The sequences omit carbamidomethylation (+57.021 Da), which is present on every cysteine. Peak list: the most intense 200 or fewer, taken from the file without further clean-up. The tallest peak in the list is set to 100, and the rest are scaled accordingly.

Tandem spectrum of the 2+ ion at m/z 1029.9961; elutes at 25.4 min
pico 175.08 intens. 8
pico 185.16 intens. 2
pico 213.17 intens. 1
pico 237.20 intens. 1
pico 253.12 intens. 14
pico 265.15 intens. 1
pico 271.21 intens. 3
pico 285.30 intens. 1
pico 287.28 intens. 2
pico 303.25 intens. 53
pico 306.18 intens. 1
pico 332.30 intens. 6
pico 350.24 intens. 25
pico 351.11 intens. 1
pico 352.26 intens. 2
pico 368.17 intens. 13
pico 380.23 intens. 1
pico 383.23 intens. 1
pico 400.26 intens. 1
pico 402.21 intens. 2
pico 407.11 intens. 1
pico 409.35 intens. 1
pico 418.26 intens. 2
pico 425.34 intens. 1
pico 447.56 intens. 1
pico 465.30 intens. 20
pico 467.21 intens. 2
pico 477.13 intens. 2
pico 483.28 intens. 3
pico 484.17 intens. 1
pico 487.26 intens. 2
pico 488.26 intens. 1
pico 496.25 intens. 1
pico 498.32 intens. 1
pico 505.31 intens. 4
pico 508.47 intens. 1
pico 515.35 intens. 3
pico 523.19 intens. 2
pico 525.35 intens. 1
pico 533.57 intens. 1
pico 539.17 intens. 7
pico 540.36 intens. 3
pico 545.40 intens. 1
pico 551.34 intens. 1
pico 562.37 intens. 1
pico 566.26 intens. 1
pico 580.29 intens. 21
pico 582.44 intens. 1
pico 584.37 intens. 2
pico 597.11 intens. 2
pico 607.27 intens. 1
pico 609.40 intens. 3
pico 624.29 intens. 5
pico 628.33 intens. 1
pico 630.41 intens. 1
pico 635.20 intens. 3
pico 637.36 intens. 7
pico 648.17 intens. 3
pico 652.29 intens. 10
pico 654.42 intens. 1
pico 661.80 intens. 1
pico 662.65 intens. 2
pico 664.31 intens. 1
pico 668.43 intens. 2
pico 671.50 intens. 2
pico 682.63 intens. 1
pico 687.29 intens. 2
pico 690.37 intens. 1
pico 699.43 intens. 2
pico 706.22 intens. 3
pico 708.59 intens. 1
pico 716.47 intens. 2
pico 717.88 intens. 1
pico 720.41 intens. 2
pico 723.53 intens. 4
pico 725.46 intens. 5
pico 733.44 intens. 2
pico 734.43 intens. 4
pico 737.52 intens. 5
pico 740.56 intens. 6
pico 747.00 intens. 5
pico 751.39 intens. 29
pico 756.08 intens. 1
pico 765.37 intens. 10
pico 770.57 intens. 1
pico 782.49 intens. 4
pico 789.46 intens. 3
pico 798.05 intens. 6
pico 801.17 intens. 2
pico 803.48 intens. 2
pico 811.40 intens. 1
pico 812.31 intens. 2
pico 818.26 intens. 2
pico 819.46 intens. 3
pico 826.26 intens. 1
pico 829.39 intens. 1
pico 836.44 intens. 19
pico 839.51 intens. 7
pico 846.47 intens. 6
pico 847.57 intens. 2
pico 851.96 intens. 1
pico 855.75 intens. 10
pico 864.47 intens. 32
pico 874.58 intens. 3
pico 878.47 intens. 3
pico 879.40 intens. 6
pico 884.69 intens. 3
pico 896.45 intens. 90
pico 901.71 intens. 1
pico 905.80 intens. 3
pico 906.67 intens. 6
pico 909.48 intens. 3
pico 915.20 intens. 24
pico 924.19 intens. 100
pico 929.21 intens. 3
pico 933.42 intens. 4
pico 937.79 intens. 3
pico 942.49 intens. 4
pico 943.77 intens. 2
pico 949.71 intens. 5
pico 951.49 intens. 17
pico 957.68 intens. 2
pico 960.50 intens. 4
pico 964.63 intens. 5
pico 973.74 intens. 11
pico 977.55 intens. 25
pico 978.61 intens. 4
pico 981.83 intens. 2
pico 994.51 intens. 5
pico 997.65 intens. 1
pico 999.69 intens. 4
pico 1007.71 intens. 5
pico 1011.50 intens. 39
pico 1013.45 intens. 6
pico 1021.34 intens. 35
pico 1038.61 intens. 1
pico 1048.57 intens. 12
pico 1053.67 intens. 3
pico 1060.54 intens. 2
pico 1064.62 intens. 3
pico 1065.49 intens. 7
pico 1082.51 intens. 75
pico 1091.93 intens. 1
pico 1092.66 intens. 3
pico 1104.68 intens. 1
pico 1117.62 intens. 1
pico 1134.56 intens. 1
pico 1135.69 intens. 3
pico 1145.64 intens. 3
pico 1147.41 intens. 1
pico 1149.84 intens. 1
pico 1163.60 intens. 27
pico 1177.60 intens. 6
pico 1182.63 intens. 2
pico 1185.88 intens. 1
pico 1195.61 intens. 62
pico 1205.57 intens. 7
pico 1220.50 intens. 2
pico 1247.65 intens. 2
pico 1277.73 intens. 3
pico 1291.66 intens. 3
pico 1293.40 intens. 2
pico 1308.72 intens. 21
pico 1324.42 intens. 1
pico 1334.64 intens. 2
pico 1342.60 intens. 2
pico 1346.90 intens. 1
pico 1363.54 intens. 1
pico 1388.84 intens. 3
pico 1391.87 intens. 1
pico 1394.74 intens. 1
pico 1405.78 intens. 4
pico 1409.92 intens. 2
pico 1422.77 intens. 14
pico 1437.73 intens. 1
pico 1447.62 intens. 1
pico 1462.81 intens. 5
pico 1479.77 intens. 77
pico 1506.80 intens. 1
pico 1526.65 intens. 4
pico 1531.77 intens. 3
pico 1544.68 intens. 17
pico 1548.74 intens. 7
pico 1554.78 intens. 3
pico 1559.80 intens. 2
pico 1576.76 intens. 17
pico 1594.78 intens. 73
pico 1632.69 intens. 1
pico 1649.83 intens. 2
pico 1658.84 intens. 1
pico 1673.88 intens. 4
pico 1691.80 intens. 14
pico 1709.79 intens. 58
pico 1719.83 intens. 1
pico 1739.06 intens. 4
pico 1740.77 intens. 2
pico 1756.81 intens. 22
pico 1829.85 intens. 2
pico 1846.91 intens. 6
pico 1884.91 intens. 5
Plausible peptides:
#1 LVHDN(+0.98)GNIIADGGGGYSDKR (confidence 99%)
Molecular formula: C86H135N27O32; Calculated monoisotopic mass: 2057.9766 Da; Explained intensity: 76%; Bonds covered: 18 of 19; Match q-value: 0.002; Order not fixed by the main ion series: S17-D18
What each peak is:
y_1 175.08
y_2 303.25
b_3-H2O 332.30
b_3 350.24
b_3 isotope 351.11
b_4 465.30
y_4 505.31
b_5 580.29
a_6 609.40
b_6 637.36
y_5 668.43
y_6 725.46
b_7-H2O 733.44
b_7-NH3 734.43
y_15^2 740.56
b_7 751.39
y_7-NH3 765.37
y_7 782.49
y_16^2 798.05
a_8 836.44
y_8 839.51
b_8-H2O 846.47
b_8-H2O isotope 847.57
y_17^2 855.75
b_8 864.47
y_9-H2O 878.47
y_9-NH3 879.40
y_9 896.45
y_18-H2O^2 915.20
y_18^2 924.19
b_9-NH3 960.50
y_19^2 973.74
b_9 977.55
b_9 isotope 978.61
y_10-NH3 994.51
y_10 1011.50
parent-H2O^2 1021.34
b_10 1048.57
y_11-NH3 1065.49
y_11 1082.51
b_11-H2O 1145.64
b_11 1163.60
y_12-H2O 1177.60
y_12 1195.61
b_12 1220.50
b_13 1277.73
y_13-NH3 1291.66
y_13 1308.72
y_14-NH3 1405.78
y_14 1422.77
y_15-NH3 1462.81
y_15 1479.77
b_16 1554.78
y_16-H2O 1576.76
y_16 1594.78
y_17-H2O 1691.80
y_17 1709.79
b_18 1756.81
y_18 1846.91
b_19 1884.91

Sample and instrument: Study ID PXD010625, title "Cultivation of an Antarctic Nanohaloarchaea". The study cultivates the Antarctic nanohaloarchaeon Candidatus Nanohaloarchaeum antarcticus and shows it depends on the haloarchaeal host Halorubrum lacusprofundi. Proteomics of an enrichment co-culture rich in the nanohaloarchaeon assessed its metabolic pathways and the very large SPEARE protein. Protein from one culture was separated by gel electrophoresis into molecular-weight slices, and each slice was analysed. The sample: run type: fraction series; organism: Candidatus Nanohaloarchaeum antarcticus with Halorubrum lacusprofundi (enrichment co-culture); material: cells (whole cell protein extract); extract: SDS-PAGE gel slice, in-gel trypsin digest; fraction: gel slice below 52 kDa. Protease: trypsin. Acquisition was done on Orbitrap Fusion Lumos. The fragment scans are low resolution (about ±0.5 m/z).